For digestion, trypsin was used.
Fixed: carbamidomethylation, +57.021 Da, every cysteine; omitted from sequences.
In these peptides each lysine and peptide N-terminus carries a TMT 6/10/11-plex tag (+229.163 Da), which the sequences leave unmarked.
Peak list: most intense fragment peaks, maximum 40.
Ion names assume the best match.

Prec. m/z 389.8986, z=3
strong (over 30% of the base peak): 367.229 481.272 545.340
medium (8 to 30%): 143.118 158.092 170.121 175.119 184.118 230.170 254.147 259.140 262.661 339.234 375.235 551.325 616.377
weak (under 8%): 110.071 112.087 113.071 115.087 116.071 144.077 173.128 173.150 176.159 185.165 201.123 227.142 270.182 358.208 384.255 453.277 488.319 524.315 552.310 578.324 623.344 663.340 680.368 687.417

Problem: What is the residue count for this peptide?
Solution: 9 residues long.

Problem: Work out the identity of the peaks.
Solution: y1 +R at 175.119, y3 +VT at 375.235, y4 +L at 488.319, y5 +G at 545.340, y6 +A at 616.377, y7 +A at 687.417, b1 +H at 367.229, b1^2 at 184.118, b2 +N at 481.272, b3 +A at 552.310, b4 +A at 623.344, b5 +G at 680.368, y1-NH3 at 158.092, y2-NH3 at 259.140, y3-NH3 at 358.208, b5-NH3 at 663.340, a1 at 339.234, a2 at 453.277, a3 at 524.315, internal-VT-CO at 173.128, internal-VT at 201.123, internal-GLV at 270.182, immonium H at 110.071, immonium R-NH3 at 112.087, cleaved tag at 230.170

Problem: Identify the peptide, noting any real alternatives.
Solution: HNAAGLVTR - 99%

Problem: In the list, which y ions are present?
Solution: y1, y3, y4, y5, y6 and y7.